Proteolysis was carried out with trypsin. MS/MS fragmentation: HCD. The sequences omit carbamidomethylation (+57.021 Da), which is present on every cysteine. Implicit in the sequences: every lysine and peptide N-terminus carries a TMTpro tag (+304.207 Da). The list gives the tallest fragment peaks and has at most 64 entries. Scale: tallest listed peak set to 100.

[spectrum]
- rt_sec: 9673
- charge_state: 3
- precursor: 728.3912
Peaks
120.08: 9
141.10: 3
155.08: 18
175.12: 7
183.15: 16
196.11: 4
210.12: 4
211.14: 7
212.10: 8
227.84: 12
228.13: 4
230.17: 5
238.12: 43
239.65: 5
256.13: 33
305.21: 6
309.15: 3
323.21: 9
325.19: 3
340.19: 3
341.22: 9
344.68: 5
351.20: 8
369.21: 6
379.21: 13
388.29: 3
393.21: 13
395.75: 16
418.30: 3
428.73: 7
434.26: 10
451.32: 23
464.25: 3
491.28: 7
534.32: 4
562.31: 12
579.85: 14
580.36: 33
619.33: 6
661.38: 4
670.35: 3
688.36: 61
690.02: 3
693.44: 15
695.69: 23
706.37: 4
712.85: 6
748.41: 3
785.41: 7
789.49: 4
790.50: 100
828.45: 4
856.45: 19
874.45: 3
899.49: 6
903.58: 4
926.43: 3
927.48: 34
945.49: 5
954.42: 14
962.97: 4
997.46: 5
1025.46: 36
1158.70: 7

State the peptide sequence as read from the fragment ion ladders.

The precursor has m/z 728.3912 and charge 3+, which gives a neutral mass of 2182.152 Da.

Take water plus a proton (19.018) as the start and read the y series from the C-terminus:
y1 451.32: +432.30 = K(+304.21)
y2 580.36: +129.04 = E
y3 693.44: +113.08 = L/I
y4 790.50: +97.06 = P
y5 903.58: +113.08 = L/I
y ion 1158.70: +255.12 = a stretch of undetermined residues
Whole peptide (MH+) minus the last y ion: 1024.46 = a stretch of undetermined residues

b series | from N-terminus | start H+ (1.007):
b1 434.26: +433.25 = E with the terminal +304.21
b2 491.28: +57.02 = G
b3 562.31: +71.03 = A
b4 619.33: +57.02 = G
b ion 954.42: +335.09 = a stretch of undetermined residues
b ion 1025.46: +71.04 = A

Partial sequence: EGAG<335.09>A<255.12>LPLEK. L is written for L/I.

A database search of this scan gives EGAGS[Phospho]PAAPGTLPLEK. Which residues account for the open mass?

Gap 335.09 -> S[Phospho]PA (335.088)
Gap 255.12 -> PGT (255.122)
The peptide's calculated mass is 2182.153 Da.

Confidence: 99%
Assigned peaks: int(PG) at 155.08, int(LP-CO) at 183.15, int(LP) at 211.14, int(PGT-H2O) at 238.12, int(PGT) at 256.13, intact tag at 305.21, int(PLE) at 340.19, int(PGTL) at 369.21, y4 2+ at 395.75, b1 at 434.26, y1 at 451.32, b2 at 491.28, a3 at 534.32, b3 at 562.31, y8 2+ at 579.85, y2 at 580.36, b4 at 619.33, b5-H3PO4 at 688.36, y3 at 693.44, b6-H3PO4 at 785.41, y4 at 790.50, b7-H3PO4 at 856.45, y5 at 903.58, a7 at 926.43, b8-H3PO4 at 927.48, b7 at 954.42, a8 at 997.46, b8 at 1025.46, y8 at 1158.70